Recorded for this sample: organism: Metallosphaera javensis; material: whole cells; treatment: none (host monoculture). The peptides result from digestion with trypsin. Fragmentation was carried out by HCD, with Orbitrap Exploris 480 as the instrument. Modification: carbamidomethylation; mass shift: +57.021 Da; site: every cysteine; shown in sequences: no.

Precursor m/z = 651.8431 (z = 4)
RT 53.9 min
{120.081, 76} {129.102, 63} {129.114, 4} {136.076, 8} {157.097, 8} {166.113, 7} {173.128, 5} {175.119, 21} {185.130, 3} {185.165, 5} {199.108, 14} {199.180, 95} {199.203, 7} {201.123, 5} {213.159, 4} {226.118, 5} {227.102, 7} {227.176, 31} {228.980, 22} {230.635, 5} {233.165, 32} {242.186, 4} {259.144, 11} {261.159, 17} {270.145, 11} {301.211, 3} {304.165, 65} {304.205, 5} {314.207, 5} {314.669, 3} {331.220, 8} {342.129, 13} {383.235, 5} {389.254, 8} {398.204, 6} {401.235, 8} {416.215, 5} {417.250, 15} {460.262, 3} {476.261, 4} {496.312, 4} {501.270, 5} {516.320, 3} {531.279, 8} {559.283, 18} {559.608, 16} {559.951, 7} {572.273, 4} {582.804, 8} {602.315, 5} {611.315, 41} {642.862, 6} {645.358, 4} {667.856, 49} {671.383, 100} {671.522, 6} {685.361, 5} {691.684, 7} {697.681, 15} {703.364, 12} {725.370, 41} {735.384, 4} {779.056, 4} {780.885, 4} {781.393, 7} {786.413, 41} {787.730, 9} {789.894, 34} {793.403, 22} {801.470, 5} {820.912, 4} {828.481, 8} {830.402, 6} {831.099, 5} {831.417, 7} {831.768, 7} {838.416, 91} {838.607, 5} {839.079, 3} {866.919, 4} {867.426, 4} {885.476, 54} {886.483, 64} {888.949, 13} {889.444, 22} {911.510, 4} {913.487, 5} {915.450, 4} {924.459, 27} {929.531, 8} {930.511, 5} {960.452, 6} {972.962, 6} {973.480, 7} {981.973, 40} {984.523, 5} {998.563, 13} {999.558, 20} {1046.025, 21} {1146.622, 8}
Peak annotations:
129.114,R immonium
136.076,Y immonium
166.113,y2^2
173.128,internal IS-CO
175.119,y1
185.165,internal LV-CO
199.108,internal TP
199.180,a2
201.123,internal IS
213.159,internal LV
227.102,internal PE
227.176,b2
230.635,y3^2
242.186,internal IK
270.145,internal ATP
314.207,b3
331.220,y2
342.129,internal PED
383.235,b4-H2O
401.235,b4
416.215,internal KDAT
460.262,y3
496.312,b5-H2O
501.270,y8^2
559.283,y14^3
572.273,y4-NH3
582.804,y9^2
602.315,y10-H2O^2
611.315,y10^2
667.856,y11^2
697.681,y18^3
725.370,y12^2
735.384,y19^3
780.885,y13-H2O^2
781.393,y13-H2O^2 isotope
789.894,y13^2
793.403,y21^3
801.470,y6
828.481,b8
831.099,y22^3
838.416,y14^2
888.949,y15^2
889.444,y15^2 isotope
911.510,b9-H2O
913.487,y7-NH3
915.450,y16-H2O^2
924.459,y16^2
929.531,b9
930.511,y7
972.962,y17-H2O^2
981.973,y17^2
984.523,y8-NH3
1046.025,y18^2
Candidate sequences: {"IISSIKDATPEDLGYAELVEERR": 0.99}
Mods: none; Formula: C113H186N30O40; Calculated mass: 2603.3443 Da; Mass error: -0.4 ppm; Cleavages seen: 20 of 22; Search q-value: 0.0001; Measured neutral mass: 2603.343 Da; Residues whose order the peaks leave open: L18-E20
Likely also present: GVFIVDPQGTIR [z=2] - b2 157.097, b3 304.165, y3 389.254, b4 417.250, b5 516.320, y6 671.383, y7 786.413, y8 885.476, y9 998.563